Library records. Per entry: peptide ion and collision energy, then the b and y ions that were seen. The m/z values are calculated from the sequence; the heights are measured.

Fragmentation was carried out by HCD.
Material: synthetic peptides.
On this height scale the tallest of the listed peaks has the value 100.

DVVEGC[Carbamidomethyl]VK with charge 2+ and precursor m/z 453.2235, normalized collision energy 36
147.113 | 24 (y(1))
215.103 | 71 (b(2))
246.181 | 39 (y(2))
314.171 | 3 (b(3))
406.212 | 19 (y(3))
463.233 | 100 (y(4))
592.276 | 92 (y(5))
691.344 | 94 (y(6))

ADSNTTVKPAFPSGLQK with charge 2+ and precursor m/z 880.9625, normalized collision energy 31
147.113 | 11 (y(1))
187.071 | 6 (b(2))
274.103 | 5 (b(3))
275.171 | 14 (y(2))
388.146 | 6 (b(4))
388.255 | 5 (y(3))
445.277 | 10 (y(4))
489.194 | 7 (b(5))
532.309 | 5 (y(5))
536.811 | 3 (y(10)²⁺)
590.242 | 7 (b(6))
629.362 | 62 (y(6))
687.393 | 3 (y(13)²⁺)
689.310 | 5 (b(7))
776.430 | 19 (y(7))
787.930 | 8 (y(15)²⁺)
817.405 | 3 (b(8))
847.467 | 6 (y(8))
944.520 | 100 (y(9))
985.495 | 2 (b(10))
1072.615 | 38 (y(10))
1132.563 | 7 (b(11))
1171.683 | 11 (y(11))
1272.731 | 11 (y(12))
1486.754 | 3 (b(15))

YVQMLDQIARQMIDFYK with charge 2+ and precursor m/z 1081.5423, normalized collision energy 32
147.113 | 36 (y(1))
263.139 | 33 (b(2))
310.176 | 86 (y(2))
391.198 | 87 (b(3))
457.245 | 82 (y(3))
522.238 | 23 (b(4))
572.271 | 65 (y(4))
673.848 | 52 (b(11)²⁺)
685.356 | 14 (y(5))
706.871 | 27 (y(11)²⁺)
795.910 | 10 (b(13)²⁺)
816.396 | 15 (y(6))
853.424 | 26 (b(14)²⁺)
886.447 | 16 (y(14)²⁺)
944.455 | 10 (y(7))
950.476 | 39 (y(15)²⁺)
1100.556 | 12 (y(8))
1171.593 | 28 (y(9))
1218.630 | 26 (b(10))
1346.688 | 15 (b(11))
1412.735 | 29 (y(11))
1477.729 | 31 (b(12))
1527.762 | 31 (y(12))
1590.813 | 45 (b(13))
1640.846 | 18 (y(13))
1705.840 | 100 (b(14))
1771.887 | 22 (y(14))
1852.908 | 30 (b(15))

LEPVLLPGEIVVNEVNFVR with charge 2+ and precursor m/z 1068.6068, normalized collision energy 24
175.119 | 2 (y(1))
243.134 | 4 (b(2))
274.187 | 1 (y(2))
340.187 | 4 (b(3))
439.255 | 10 (b(4))
535.299 | 2 (y(4))
552.339 | 36 (b(5))
634.367 | 2 (y(5))
665.423 | 76 (b(6))
736.399 | 12 (y(13)²⁺)
762.476 | 2 (b(7))
763.410 | 1 (y(6))
792.941 | 7 (y(14)²⁺)
819.497 | 2 (b(8))
849.483 | 1 (y(15)²⁺)
877.453 | 5 (y(7))
947.543 | 32 (y(17)²⁺)
948.540 | 19 (b(9))
976.521 | 5 (y(8))
1012.065 | 1 (y(18)²⁺)
1061.624 | 2 (b(10))
1075.589 | 5 (y(9))
1160.693 | 1 (b(11))
1188.674 | 4 (y(10))
1259.761 | 1 (b(12))
1317.716 | 1 (y(11))
1373.804 | 1 (b(13))
1374.738 | 3 (y(12))
1471.790 | 100 (y(13))
1502.846 | 1 (b(14))
1584.874 | 12 (y(14))
1601.915 | 1 (b(15))
1697.958 | 4 (y(15))
1797.027 | 1 (y(16))
1863.026 | 1 (b(17))
1894.080 | 1 (y(17))
1962.095 | 1 (b(18))

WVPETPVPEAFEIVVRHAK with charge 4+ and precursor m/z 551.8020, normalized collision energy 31
147.113 | 2 (y(1))
218.150 | 3 (y(2))
286.155 | 8 (b(2))
355.209 | 3 (y(3))
383.208 | 5 (b(3))
411.769 | 1 (y(7)²⁺)
465.930 | 37 (y(12)³⁺)
476.290 | 2 (y(8)²⁺)
511.310 | 5 (y(4))
512.250 | 1 (b(4))
531.303 | 1 (y(14)³⁺)
549.825 | 5 (y(9)²⁺)
585.343 | 17 (y(10)²⁺)
610.378 | 7 (y(5))
613.298 | 20 (b(5))
640.351 | 2 (y(17)³⁺)
649.864 | 12 (y(11)²⁺)
698.391 | 100 (y(12)²⁺)
709.447 | 10 (y(6))
710.351 | 7 (b(6))
747.925 | 2 (y(13)²⁺)
796.451 | 6 (y(14)²⁺)
809.419 | 2 (b(7))
822.531 | 9 (y(7))
846.975 | 4 (y(15)²⁺)
911.497 | 1 (y(16)²⁺)
951.573 | 6 (y(8))
1098.642 | 4 (y(9))
1169.679 | 5 (y(10))
1298.722 | 1 (y(11))
1395.774 | 2 (y(12))

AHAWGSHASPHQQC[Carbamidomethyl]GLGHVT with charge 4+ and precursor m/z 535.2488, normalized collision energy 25
110.071 | 29 (imm. H)
120.066 | 1 (y(1))
209.103 | 65 (b(2))
219.134 | 15 (y(2))
280.140 | 19 (b(3))
374.170 | 22 (b(7)²⁺)
409.688 | 9 (b(8)²⁺)
413.214 | 4 (y(4))
423.195 | 13 (b(12)³⁺)
453.204 | 5 (b(9)²⁺)
465.882 | 15 (b(13)³⁺)
466.220 | 18 (b(4))
500.237 | 18 (y(9)²⁺)
510.241 | 24 (y(14)³⁺)
519.225 | 7 (b(14)³⁺)
523.241 | 3 (b(5))
538.232 | 11 (b(15)³⁺)
558.258 | 4 (y(16)³⁺)
570.260 | 21 (b(11)²⁺)
583.320 | 5 (y(6))
594.934 | 32 (b(17)³⁺)
610.273 | 4 (b(6))
617.293 | 14 (y(11)²⁺)
620.285 | 24 (y(17)³⁺)
640.620 | 97 (b(18)³⁺)
643.964 | 100 (y(18)³⁺)
660.809 | 10 (y(12)²⁺)
696.328 | 21 (y(13)²⁺)
743.350 | 9 (y(7))
806.845 | 9 (b(15)²⁺)
871.409 | 4 (y(8))
891.898 | 18 (b(17)²⁺)

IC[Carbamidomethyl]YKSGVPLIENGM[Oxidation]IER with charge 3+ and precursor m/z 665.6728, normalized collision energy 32
175.119 | 41 (y(1))
274.122 | 36 (b(2))
283.144 | 6 (b(4)²⁺)
304.162 | 13 (y(2))
368.176 | 5 (y(6)²⁺)
417.246 | 13 (y(3))
437.185 | 8 (b(3))
453.231 | 23 (b(8)²⁺)
509.773 | 7 (b(9)²⁺)
564.281 | 6 (y(4))
565.280 | 6 (b(4))
594.308 | 21 (y(10)²⁺)
621.302 | 52 (y(5))
672.353 | 18 (y(12)²⁺)
709.334 | 10 (b(6))
735.345 | 74 (y(6))
779.917 | 6 (y(14)²⁺)
808.402 | 63 (b(7))
861.448 | 5 (y(15)²⁺)
864.388 | 100 (y(7))
905.455 | 11 (b(8))
941.464 | 11 (y(16)²⁺)
977.472 | 56 (y(8))
1018.539 | 65 (b(9))
1090.556 | 10 (y(9))
1131.623 | 6 (b(10))
1187.609 | 12 (y(10))

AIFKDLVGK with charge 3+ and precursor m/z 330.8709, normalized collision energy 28
147.113 | 24 (y(1))
152.105 | 1 (y(3)²⁺)
185.128 | 18 (b(2))
204.134 | 100 (y(2))
208.647 | 1 (y(4)²⁺)
303.203 | 48 (y(3))
330.208 | 22 (y(6)²⁺)
332.197 | 1 (b(3))
403.742 | 54 (y(7)²⁺)
416.287 | 19 (y(4))
460.284 | 4 (y(8)²⁺)
460.292 | 4 (b(4))
531.314 | 76 (y(5))
575.319 | 7 (b(5))
659.409 | 42 (y(6))
688.403 | 3 (b(6))
806.477 | 9 (y(7))

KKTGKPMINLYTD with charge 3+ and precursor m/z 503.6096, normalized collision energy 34
129.102 | 72 (b(2)²⁺)
134.045 | 81 (y(1))
235.092 | 100 (y(2))
257.197 | 13 (b(2))
358.245 | 5 (b(3))
386.231 | 2 (b(7)²⁺)
415.266 | 10 (b(4))
442.773 | 8 (b(8)²⁺)
499.794 | 28 (b(9)²⁺)
543.361 | 18 (b(5))
556.336 | 73 (b(10)²⁺)
637.868 | 18 (b(11)²⁺)
688.392 | 3 (b(12)²⁺)
771.455 | 9 (b(7))
884.539 | 14 (b(8))
998.582 | 7 (b(9))
1111.666 | 5 (b(10))

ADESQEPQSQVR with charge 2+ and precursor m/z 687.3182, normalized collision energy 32
175.119 | 6 (y(1))
187.071 | 15 (b(2))
274.187 | 4 (y(2))
316.114 | 8 (b(3))
357.698 | 5 (y(6)²⁺)
402.246 | 3 (y(3))
403.146 | 4 (b(4))
422.220 | 1 (y(7)²⁺)
486.249 | 1 (y(8)²⁺)
489.278 | 9 (y(4))
529.765 | 1 (y(9)²⁺)
531.205 | 4 (b(5))
594.286 | 1 (y(10)²⁺)
617.337 | 2 (y(5))
660.247 | 5 (b(6))
714.389 | 100 (y(6))
843.432 | 27 (y(7))
885.358 | 1 (b(8))
971.490 | 12 (y(8))
1058.522 | 11 (y(9))
1187.565 | 2 (y(10))

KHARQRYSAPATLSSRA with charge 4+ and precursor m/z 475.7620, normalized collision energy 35
210.614 | 2 (y(4)²⁺)
246.156 | 1 (y(2))
266.161 | 1 (b(2))
267.156 | 3 (y(5)²⁺)
333.188 | 13 (y(3))
366.869 | 4 (b(9)³⁺)
399.220 | 9 (b(10)³⁺)
420.220 | 100 (y(4))
422.899 | 3 (b(11)³⁺)
456.581 | 2 (b(12)³⁺)
514.281 | 3 (b(8)²⁺)
533.304 | 33 (y(5))
549.799 | 52 (b(9)²⁺)
591.315 | 2 (y(16)³⁺)
598.326 | 6 (b(10)²⁺)
633.844 | 56 (b(11)²⁺)
634.352 | 53 (y(6))
684.368 | 24 (b(12)²⁺)
705.389 | 4 (y(7))
740.910 | 2 (b(13)²⁺)